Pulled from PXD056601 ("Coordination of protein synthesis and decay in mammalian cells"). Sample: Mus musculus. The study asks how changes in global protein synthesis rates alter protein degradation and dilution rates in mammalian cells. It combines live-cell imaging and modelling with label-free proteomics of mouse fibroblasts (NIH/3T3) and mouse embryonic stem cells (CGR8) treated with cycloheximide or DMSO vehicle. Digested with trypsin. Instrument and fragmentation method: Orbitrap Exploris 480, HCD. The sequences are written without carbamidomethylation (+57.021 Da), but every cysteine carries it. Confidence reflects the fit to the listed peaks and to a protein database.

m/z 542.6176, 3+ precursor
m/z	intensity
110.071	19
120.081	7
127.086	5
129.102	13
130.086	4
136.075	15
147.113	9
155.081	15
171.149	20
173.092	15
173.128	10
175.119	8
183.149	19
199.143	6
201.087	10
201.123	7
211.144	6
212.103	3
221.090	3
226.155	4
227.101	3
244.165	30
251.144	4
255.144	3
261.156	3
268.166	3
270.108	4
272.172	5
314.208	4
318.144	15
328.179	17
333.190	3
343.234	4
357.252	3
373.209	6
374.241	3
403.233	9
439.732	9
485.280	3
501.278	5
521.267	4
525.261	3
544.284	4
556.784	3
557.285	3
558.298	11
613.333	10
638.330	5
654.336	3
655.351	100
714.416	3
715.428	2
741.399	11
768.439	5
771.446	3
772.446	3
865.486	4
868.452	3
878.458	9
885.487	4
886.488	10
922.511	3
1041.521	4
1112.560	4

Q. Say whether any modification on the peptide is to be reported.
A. No modifications to list.

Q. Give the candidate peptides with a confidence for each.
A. AESILAYHQQNVPR (prob. 0.99)

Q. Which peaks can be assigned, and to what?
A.
175.119  y1
272.172  y2
485.280  y4
741.399  y6
878.458  y7
439.732  y7^2+
1041.521  y8
521.267  y8^2+
1112.560  y9
556.784  y9^2+
201.087  b2
255.144  y2-NH3
270.108  b3-H2O
173.092  a2
314.208  internal SIL
110.071  imm H
136.075  imm Y
557.285  y9^2+ isotope